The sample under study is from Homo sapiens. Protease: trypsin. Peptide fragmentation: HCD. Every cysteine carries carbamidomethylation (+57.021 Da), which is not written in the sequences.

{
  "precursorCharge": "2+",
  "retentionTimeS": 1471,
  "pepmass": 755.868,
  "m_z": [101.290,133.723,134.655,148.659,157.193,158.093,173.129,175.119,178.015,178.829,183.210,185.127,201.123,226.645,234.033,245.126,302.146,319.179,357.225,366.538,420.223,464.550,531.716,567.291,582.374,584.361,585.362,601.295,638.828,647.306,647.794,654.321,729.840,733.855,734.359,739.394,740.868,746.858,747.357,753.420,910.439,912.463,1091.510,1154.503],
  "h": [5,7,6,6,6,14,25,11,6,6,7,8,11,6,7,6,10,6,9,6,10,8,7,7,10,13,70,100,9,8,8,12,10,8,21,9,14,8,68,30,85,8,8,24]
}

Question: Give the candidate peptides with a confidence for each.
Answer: SLREDQQSFTGSR 0.99

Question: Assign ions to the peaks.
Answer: y1-NH3 158.093, a2 173.129, y1 175.119, b2 201.123, y2-NH3 245.126, y3-NH3 302.146, b3 357.225, y4 420.223, y5 567.291, b5 601.295, y6 654.321, precursor-H2O 2+ 746.858, precursor-NH3 2+ 747.357, y8 910.439, b9 1091.510, y10 1154.503